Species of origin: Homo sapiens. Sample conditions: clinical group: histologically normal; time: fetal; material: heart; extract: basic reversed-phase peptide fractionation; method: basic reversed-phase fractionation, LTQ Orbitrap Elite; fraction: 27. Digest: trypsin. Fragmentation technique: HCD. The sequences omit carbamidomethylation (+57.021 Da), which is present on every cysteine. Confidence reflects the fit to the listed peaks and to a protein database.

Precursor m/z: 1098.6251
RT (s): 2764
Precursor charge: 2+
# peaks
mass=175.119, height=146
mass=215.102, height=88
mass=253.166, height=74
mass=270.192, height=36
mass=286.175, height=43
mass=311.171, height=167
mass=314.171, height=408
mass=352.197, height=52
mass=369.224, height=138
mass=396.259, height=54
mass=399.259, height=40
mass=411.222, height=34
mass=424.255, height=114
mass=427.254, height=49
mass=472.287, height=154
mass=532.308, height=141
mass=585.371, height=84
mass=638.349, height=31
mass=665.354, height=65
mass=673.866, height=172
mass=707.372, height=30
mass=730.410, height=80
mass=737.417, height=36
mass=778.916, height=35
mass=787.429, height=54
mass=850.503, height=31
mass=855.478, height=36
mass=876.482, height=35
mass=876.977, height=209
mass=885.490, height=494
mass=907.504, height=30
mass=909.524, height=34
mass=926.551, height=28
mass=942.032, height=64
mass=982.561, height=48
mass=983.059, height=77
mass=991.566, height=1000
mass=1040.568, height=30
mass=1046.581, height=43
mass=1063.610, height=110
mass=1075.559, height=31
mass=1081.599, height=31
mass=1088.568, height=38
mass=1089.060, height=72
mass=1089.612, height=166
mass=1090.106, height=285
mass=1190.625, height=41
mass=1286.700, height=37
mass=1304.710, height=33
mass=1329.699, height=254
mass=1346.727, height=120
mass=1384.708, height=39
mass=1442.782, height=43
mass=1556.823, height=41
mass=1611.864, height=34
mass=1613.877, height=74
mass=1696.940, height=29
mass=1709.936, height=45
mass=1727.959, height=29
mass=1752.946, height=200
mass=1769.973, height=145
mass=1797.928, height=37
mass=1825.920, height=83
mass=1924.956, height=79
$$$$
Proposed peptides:
1) VDVIPVNLPGEHGQRLPISR, 99%
Modified residues: none
Precursor error: +8.3 ppm
Intensity explained: 80%
Backbone bonds with an ion: 11 of 19
Precursor neutral mass: 2195.236 Da
Order taken from the database: V1-D2, P5-V6, P9-E11, G13-R15, P17-S19
Fragment ions: 175.119 = y(1); 215.102 = b(2); 270.192 = RL internal; 286.175 = a(3); 311.171 = PVN internal; 314.171 = b(3); 399.259 = a(4); 424.255 = IPVN internal; 427.254 = b(4); 472.287 = y(4); 585.371 = y(5); 665.354 = y(12)-17(2+); 673.866 = y(12)(2+); 730.410 = y(13)(2+); 737.417 = b(7); 778.916 = y(14)-17(2+); 787.429 = y(14)(2+); 850.503 = b(8); 876.482 = y(16)-18(2+); 876.977 = y(16)-17(2+); 885.490 = y(16)(2+); 909.524 = y(8)-17; 926.551 = y(8); 942.032 = y(17)(2+); 982.561 = y(18)-18(2+); 983.059 = y(18)-17(2+); 991.566 = y(18)(2+); 1040.568 = y(19)-17(2+); 1046.581 = y(9)-17; 1063.610 = y(9); 1089.612 = precursor-18(2+); 1090.106 = precursor-17(2+); 1329.699 = y(12)-17; 1346.727 = y(12); 1442.782 = y(13)-17; 1556.823 = y(14)-17; 1611.864 = b(15); 1752.946 = y(16)-17; 1769.973 = y(16)